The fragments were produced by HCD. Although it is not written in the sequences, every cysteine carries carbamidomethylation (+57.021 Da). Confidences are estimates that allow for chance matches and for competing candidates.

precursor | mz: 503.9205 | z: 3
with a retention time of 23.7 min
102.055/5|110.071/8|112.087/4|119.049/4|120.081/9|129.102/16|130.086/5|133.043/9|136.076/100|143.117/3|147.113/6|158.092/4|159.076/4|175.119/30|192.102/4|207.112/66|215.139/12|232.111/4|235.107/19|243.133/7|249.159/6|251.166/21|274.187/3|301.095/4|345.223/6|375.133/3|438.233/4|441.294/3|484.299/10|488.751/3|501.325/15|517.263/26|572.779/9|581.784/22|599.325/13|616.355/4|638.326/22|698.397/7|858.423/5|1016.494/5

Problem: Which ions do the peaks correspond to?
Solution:
175.119 → y1
501.325 → y4
251.166 → y4²⁺
616.355 → y5
438.233 → y7²⁺
488.751 → y8²⁺
517.263 → y9²⁺
581.784 → y10²⁺
638.326 → y11²⁺
235.107 → b2
158.092 → y1-NH3
484.299 → y4-NH3
599.325 → y5-NH3
698.397 → y6-NH3
858.423 → y7-NH3
1016.494 → y9-NH3
572.779 → y10-H2O²⁺
207.112 → a2
159.076 → internal-GT
215.139 → internal-LE-CO
243.133 → internal-LE
375.133 → internal-CVD
102.055 → immonium E
112.087 → immonium R-NH3
133.043 → immonium C(cam)
136.076 → immonium Y

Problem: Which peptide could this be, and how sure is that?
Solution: AYLEGTCVDGLRR 0.99

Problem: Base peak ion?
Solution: The peak at m/z 136.076 is immonium Y: the immonium ion of tyrosine.

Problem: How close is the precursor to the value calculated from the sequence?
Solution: Since the calculated m/z is 503.9208, the error works out to -0.6 ppm.

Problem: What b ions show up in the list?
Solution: b2.

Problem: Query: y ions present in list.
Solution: y1, y4, y5, y7, y8, y9, y10 and y11.